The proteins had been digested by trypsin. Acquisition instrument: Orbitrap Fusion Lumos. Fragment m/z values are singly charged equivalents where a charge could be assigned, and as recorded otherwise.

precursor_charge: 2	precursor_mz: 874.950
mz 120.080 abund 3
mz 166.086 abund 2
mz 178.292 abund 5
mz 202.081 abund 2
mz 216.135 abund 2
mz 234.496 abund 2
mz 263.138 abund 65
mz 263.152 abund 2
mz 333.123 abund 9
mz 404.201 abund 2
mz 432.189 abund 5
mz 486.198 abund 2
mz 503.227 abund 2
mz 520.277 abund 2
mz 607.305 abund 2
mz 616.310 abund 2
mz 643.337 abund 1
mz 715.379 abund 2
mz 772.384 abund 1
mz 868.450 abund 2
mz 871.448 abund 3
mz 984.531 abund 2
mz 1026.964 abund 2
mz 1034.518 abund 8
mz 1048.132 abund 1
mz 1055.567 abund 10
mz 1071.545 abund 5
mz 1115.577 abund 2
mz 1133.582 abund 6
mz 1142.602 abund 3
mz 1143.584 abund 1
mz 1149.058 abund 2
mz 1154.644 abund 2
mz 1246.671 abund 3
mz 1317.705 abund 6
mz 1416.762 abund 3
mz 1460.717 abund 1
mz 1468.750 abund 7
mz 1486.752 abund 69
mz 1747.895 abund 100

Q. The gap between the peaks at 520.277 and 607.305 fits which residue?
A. The gap equals 87.028 and corresponds to serine (S), which has a residue mass of 87.032.

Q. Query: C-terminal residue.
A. It is phenylalanine (F).

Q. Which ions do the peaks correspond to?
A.
| m/z | ion |
|---|---|
| 1486.752 | b14 |
| 263.138 | y2 |
| 333.123 | b3 |
| 1034.518 | y9 |
| 1468.750 | b14-H2O |
| 1133.582 | y10 |
| 1317.705 | y12 |
| 1071.545 | b10 |
| 432.189 | b4 |
| 1416.762 | y13 |
| 1246.671 | y11 |
| 120.080 | immonium F |
| 616.310 | b6 |
| 503.227 | b5 |
| 715.379 | b7 |
| 1115.577 | y10-H2O |
| 202.081 | b2 |
| 166.086 | y1 |
| 216.135 | int. SK |
| 607.305 | y5 |
| 520.277 | y4 |
| 486.198 | b5-NH3 |

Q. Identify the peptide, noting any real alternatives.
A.
* NSMVALVENLASKEPF (99%)